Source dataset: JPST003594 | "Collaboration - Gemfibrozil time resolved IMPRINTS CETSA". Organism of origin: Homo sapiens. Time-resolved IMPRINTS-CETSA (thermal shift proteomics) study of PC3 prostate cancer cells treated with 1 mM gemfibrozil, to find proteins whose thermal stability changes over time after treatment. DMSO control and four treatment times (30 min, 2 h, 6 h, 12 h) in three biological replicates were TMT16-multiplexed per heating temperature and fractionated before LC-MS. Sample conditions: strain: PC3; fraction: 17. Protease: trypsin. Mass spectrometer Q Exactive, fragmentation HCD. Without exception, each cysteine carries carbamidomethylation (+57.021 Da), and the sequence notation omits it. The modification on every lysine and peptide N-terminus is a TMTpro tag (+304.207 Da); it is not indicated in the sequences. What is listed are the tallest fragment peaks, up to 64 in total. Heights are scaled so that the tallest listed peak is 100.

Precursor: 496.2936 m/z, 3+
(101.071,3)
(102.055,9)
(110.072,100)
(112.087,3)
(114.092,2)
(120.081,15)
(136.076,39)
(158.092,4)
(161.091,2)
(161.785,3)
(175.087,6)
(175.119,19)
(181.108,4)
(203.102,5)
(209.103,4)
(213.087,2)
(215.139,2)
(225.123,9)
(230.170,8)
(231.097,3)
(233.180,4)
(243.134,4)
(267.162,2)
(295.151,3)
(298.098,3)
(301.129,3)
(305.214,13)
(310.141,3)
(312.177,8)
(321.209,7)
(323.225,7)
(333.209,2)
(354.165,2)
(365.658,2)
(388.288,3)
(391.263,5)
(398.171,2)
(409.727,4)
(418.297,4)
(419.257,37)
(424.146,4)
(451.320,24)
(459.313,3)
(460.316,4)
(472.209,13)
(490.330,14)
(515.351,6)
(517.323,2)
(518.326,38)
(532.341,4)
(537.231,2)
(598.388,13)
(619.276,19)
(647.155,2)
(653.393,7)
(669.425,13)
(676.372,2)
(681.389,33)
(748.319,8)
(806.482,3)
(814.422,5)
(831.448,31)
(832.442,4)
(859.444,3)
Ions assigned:
mz,ion
451.320,y1
598.388,y2
669.425,y3
806.482,y4
419.257,b1
518.326,b2
681.389,b3
409.727,b4^2
391.263,a1
490.330,a2
653.393,a3
181.108,int. HA-CO
209.103,int. HA
301.129,int. YH
110.072,Imm-H
120.081,Imm-F
136.076,Imm-Y
305.214,tag ion
Best match: NVYHAFK (99%)
Molecular formula: C58[13C]14H109N13[15N]4O16; Monoisotopic mass: 1485.8589 Da; Matched intensity: 60%; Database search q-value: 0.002; Precursor neutral mass: 1485.859 Da; Termini: one end was not made by the enzyme; Residues the ladder does not order: none